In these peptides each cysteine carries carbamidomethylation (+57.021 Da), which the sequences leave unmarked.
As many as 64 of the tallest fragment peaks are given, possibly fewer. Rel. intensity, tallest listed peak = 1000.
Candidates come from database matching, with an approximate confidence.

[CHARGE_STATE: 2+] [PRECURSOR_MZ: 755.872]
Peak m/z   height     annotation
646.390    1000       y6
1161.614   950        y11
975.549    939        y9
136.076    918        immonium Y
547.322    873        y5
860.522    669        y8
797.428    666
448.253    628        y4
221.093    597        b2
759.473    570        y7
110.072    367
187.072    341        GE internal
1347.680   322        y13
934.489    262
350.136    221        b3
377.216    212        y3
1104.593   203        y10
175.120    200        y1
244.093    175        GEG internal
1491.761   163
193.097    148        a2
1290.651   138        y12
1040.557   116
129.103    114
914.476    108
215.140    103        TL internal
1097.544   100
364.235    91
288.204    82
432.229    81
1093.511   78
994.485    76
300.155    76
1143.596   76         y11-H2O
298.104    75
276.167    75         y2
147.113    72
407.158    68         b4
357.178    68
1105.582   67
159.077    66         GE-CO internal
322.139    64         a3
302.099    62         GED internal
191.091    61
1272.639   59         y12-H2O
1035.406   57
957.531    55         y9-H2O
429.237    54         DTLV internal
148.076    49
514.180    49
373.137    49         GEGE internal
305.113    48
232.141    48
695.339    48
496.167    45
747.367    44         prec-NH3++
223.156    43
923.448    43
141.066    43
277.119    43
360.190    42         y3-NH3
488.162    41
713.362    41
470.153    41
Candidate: YGEGEDTLVVATTR, 0.99
Modified residues: none; Chemical formula: C64H103N17O25; Calculated monoisotopic mass: 1509.7311 Da; Explained intensity: 75%; Bond coverage: 13 of 13; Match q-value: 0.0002; Organism: Streptomyces rimosus; Measured neutral mass: 1509.729 Da; Stretches of unproven order: none

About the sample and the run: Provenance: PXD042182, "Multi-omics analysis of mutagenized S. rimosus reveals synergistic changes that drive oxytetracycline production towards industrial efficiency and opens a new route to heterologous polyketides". Organism of origin: Streptomyces rimosus subsp. rimosus. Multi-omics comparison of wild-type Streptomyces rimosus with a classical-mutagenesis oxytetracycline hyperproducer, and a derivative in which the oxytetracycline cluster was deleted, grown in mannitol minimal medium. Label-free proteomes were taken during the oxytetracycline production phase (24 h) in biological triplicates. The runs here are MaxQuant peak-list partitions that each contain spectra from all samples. Proteolysis was carried out with trypsin. Acquisition instrument: Q Exactive HF. Note that fragments of known charge are reported as if singly charged.